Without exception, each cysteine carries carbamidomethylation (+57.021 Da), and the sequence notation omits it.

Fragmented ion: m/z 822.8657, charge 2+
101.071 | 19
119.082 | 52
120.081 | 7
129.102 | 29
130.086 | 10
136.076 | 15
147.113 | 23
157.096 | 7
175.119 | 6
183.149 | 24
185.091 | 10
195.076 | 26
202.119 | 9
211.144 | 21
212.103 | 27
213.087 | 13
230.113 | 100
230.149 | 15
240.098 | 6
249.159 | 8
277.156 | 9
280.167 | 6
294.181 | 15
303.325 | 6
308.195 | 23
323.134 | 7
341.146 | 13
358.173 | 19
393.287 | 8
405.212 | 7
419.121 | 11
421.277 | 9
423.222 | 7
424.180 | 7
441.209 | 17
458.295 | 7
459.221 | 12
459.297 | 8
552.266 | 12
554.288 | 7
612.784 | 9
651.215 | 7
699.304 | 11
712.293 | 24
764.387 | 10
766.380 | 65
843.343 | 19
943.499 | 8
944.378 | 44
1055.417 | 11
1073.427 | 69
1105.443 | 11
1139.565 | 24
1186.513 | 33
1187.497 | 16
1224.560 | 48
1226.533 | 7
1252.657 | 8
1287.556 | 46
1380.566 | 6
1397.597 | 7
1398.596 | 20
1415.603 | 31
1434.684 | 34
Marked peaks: 147.113 [y1 +K] | 294.181 [y2 +F] | 423.222 [y3 +E] | 552.266 [y4 +E] | 712.293 [y5 +C] | 843.343 [y6 +M] | 944.378 [y7 +T] | 1073.427 [y8 +E] | 1186.513 [y9 +I] | 1287.556 [y10 +T] | 1415.603 [y11 +Q] | 230.113 [b2 +TQ] | 358.173 [b3 +Q] | 459.221 [b4 +T] | 129.102 [y1-H2O] | 130.086 [y1-NH3] | 277.156 [y2-NH3] | 405.212 [y3-H2O] | 1055.417 [y8-H2O] | 1397.597 [y11-H2O] | 1398.596 [y11-NH3] | 699.304 [y11-H2O^2] | 212.103 [b2-H2O] | 213.087 [b2-NH3] | 341.146 [b3-NH3] | 441.209 [b4-H2O] | 554.288 [b5-H2O] | 202.119 [a2] | 419.121 [internal-CEE] | 101.071 [imm. Q] | 120.081 [imm. F]
Hits:
  TQQTIETMCEEFK (confidence 0.99)
Calculated mass: 1643.7171 Da; Error: -0.2 ppm; Measured neutral mass: 1643.717 Da; Stretches of unproven order: T1-Q2

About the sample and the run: Peptides were generated by digestion with trypsin. Fragmentation | HCD.